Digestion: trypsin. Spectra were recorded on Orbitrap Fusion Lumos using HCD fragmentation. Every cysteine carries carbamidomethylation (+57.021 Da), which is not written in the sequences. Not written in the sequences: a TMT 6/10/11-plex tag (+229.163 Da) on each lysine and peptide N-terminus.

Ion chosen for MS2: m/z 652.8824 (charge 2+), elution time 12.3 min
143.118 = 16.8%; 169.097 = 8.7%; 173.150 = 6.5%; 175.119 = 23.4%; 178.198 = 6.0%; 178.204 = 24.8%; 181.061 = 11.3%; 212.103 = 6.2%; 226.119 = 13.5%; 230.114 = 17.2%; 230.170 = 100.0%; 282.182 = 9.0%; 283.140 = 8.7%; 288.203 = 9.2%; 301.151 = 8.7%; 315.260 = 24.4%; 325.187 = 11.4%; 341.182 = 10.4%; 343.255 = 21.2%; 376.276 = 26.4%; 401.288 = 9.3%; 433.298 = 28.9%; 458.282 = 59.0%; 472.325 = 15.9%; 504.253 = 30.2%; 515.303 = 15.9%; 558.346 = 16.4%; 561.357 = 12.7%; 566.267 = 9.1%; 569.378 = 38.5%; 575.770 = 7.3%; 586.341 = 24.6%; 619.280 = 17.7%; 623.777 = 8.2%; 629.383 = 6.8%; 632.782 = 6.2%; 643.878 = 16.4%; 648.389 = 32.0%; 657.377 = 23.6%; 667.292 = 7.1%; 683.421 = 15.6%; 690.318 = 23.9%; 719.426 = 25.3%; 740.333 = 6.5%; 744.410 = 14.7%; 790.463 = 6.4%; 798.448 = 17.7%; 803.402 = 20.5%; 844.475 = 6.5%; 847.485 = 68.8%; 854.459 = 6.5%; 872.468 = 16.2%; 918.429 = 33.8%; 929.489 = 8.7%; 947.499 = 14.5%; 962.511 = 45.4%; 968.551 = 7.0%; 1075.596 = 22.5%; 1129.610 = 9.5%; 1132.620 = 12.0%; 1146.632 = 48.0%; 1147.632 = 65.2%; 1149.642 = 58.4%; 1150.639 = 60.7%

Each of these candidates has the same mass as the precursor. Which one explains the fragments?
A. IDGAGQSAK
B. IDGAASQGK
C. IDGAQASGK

B, which is IDGAASQGK.

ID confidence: high
Fragment matches: 230.170: whole tag | 847.485: y7 | 458.282: b2 | 962.511: y8 | 648.389: y4 | 433.298: y2 | 376.276: y1 | 719.426: y5 | 586.341: b4 | 315.260: a1 | 657.377: b5 | 343.255: b1 | 230.114: int(AAS) | 558.346: a4 | 643.878: prec-H2O++ | 872.468: b7 | 515.303: b3 | 744.410: b6 | 561.357: y3 | 929.489: b8 | 629.383: a5 | 844.475: a7 | 854.459: b7-H2O | 790.463: y6 | 212.103: int(AAS-H2O)